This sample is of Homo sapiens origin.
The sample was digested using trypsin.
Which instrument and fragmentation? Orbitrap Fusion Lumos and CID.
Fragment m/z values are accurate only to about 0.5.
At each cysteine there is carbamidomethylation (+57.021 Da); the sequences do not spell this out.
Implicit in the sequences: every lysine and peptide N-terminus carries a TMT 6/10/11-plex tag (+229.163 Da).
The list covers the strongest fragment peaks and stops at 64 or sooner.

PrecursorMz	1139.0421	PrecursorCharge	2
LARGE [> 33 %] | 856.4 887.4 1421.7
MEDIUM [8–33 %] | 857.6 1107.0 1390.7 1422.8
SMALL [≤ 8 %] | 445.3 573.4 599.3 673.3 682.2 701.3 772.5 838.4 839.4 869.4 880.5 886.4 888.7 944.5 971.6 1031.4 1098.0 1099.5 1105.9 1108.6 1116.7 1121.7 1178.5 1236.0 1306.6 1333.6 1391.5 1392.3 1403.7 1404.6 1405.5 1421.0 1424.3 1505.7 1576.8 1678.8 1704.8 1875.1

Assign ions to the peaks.
599.3  y5
856.4  y7 +PC
971.6  y8 +D
1390.7  y12
1505.7  y13 +D
1576.8  y14 +A
445.3  b2 +SQ
573.4  b3 +Q
701.3  b4 +Q
772.5  b5 +A
887.4  b6 +D
1031.4  b8 +GS
1306.6  b10 +FQ
1421.7  b11 +D
1678.8  b13 +PC
838.4  y7-H2O
869.4  b6-H2O
1403.7  b11-H2O
1404.6  b11-NH3
857.6  y7 iso1
1391.5  y12 iso1
1405.5  b11-NH3 iso1
1422.8  b11 iso1

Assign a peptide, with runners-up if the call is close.
SQQQADGSFQDPCPVLDR (confident, 99%)

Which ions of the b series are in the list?
b2, b3, b4, b5, b6, b8, b10, b11 and b13.

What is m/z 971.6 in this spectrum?
For m/z 971.6, the assignment is y8: the last 8 residues (DPCPVLDR), charge 1+.